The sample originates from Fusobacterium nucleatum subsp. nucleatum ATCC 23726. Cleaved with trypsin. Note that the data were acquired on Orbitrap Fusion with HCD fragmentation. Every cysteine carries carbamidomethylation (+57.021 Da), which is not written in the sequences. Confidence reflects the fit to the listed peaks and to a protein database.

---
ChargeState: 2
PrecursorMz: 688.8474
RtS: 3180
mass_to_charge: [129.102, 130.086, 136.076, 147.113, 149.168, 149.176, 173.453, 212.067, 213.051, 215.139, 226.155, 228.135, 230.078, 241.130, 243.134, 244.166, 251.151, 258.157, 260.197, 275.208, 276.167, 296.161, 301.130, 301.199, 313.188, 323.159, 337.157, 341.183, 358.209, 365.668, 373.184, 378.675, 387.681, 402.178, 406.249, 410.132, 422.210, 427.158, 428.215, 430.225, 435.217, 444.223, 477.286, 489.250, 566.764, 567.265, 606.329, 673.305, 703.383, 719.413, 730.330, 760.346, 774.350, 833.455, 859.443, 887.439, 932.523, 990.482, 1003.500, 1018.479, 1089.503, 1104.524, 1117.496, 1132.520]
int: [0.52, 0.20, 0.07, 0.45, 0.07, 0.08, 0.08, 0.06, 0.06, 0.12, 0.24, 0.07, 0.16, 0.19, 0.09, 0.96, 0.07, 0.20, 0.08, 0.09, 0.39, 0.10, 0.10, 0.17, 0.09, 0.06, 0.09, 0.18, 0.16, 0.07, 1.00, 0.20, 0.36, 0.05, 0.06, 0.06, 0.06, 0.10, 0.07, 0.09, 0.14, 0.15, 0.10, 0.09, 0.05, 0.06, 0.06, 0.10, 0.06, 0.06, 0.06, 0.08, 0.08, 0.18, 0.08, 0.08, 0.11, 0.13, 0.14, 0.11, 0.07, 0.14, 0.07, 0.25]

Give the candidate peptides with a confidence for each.
DNNTVNLEAMKK (99%)

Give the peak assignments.
129.102 -> y1-18 | 130.086 -> y1-17 | 147.113 -> y1 | 212.067 -> b2-18 | 213.051 -> b2-17 | 230.078 -> b2 | 275.208 -> y2 | 406.249 -> y3 | 427.158 -> b4-18 | 477.286 -> y4 | 606.329 -> y5 | 719.413 -> y6 | 833.455 -> y7 | 932.523 -> y8